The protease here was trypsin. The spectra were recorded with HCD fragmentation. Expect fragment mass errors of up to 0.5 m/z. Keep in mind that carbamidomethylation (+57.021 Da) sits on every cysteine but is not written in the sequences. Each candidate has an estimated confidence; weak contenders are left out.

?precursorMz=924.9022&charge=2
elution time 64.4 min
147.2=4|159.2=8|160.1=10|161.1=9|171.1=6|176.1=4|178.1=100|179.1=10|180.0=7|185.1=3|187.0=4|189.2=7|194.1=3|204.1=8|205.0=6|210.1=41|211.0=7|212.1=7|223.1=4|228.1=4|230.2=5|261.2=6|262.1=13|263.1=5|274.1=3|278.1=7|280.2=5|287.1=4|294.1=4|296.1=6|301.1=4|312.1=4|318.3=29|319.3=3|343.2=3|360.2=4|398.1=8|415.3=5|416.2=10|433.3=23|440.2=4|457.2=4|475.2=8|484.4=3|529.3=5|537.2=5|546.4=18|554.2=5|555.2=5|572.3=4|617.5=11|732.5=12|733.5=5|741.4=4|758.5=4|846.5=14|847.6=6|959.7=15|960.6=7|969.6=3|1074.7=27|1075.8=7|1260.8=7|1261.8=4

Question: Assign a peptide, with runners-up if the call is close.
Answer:
1) TSGNDNWDLNDALDGGGK [99%]

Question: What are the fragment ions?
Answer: y1 at 147.2 | imm. W at 159.2 | b2-H2O at 171.1 | b2 at 189.2 | y2 at 204.1 | y3 at 261.2 | y4 at 318.3 | b4-NH3 at 343.2 | b4 at 360.2 | y5-H2O at 415.3 | y5 at 433.3 | b5 at 475.2 | y6 at 546.4 | b6-NH3 at 572.3 | y7 at 617.5 | y8 at 732.5 | y8+i at 733.5 | b7-NH3 at 758.5 | y9 at 846.5 | y9+i at 847.6 | y10 at 959.7 | y10+i at 960.6 | y11 at 1074.7 | y11+i at 1075.8 | y12 at 1260.8 | y12+i at 1261.8

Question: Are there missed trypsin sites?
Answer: No missed cleavages.

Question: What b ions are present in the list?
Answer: b2, b4 and b5.